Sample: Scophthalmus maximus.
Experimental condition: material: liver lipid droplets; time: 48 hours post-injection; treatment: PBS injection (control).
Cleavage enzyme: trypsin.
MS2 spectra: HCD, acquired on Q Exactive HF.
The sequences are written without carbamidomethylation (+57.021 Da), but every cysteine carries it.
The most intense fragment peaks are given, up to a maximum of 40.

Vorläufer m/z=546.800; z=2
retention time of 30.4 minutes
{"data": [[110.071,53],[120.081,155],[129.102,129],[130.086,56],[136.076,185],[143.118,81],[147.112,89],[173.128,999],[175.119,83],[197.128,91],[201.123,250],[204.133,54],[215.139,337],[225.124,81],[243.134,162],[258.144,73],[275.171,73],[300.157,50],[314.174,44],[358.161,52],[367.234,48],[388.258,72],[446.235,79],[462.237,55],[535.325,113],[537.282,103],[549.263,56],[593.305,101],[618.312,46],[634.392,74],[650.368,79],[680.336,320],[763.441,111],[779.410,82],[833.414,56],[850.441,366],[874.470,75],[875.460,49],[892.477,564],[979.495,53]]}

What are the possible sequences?
TVEEVFLQK
Match confidence: 0.99

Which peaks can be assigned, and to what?
y_1 = 147.11 | y_2 = 275.17 | y_3 = 388.26 | y_4 = 535.33 | y_5 = 634.39 | y_6 = 763.44 | y_7 = 892.48 | b_2 = 201.12 | y_1-H2O = 129.10 | y_1-NH3 = 130.09 | y_2-NH3 = 258.14 | y_7-H2O = 874.47 | y_7-NH3 = 875.46 | a_2 = 173.13 | int. VEE = 358.16 | immonium F = 120.08

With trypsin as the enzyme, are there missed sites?
No, none.